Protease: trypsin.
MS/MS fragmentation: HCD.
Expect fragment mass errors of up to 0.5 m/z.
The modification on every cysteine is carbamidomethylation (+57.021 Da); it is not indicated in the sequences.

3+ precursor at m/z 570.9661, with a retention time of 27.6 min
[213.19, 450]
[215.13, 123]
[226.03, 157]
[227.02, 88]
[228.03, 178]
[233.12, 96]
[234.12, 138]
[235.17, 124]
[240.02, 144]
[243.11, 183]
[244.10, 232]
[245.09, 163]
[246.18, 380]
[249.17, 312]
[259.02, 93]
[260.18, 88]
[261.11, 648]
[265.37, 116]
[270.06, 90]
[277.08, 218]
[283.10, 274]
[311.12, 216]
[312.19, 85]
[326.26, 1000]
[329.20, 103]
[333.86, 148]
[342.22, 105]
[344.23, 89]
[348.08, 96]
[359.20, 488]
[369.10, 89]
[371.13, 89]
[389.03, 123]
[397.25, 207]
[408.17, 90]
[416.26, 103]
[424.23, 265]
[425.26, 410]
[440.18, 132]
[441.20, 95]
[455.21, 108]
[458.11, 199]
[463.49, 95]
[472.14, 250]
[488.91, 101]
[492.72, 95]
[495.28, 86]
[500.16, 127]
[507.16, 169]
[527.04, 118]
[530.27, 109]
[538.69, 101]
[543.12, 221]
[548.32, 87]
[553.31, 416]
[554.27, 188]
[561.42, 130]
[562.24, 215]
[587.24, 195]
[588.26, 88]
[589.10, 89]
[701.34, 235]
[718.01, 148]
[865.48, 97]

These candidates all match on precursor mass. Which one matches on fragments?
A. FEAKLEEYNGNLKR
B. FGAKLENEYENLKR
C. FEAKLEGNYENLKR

Choice A, FEAKLEEYNGNLKR. Series b and y, matched ions: 12 for A, 6 for B and 10 for C.

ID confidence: 99%
Fragment matches: {"a2": 249.17, "b2-H2O": 259.02, "b2": 277.08, "b3": 348.08, "y3": 416.26, "y4": 530.27, "y5": 587.24, "y5 M+1": 588.26, "y6": 701.34, "y12^2+": 718.01}